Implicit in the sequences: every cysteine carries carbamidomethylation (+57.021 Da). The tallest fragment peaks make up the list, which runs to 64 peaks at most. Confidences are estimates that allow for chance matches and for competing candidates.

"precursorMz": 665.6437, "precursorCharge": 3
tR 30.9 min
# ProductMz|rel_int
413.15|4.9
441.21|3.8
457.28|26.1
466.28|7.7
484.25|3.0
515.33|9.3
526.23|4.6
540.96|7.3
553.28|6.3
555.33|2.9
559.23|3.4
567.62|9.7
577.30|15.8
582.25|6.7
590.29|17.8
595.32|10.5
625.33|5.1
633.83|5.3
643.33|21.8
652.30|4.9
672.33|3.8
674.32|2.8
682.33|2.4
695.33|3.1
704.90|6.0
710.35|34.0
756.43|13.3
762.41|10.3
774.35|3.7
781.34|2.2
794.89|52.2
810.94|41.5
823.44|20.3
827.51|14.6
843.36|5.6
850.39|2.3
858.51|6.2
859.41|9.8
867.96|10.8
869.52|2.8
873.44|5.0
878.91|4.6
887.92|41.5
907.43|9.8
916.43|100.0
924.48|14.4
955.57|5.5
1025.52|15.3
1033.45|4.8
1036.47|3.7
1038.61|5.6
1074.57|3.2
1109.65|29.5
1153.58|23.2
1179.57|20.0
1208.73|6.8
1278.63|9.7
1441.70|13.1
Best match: YGGEFYVPRDEEFSTAK
ID confidence: 99%
Not ruled out: -
Formula: C91H127N21O30
Error: +1.8 ppm
Explained intensity: 38%
Bonds covered: 8 of 16
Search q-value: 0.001
Measured neutral mass: 1993.909 Da
Explained peaks:
ion	m/z
y10 2+	590.29
y6	682.33
y13 2+	794.89
y14 2+	859.41
y15-H2O 2+	878.91
y15 2+	887.92
y16-H2O 2+	907.43
y16 2+	916.43
y10	1179.57
y11	1278.63
y12	1441.70

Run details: Source species: Arabidopsis thaliana. Sample details: material: rosette leaf, StrepTactin affinity eluate. Proteolysis was carried out with trypsin. Which instrument? Q Exactive.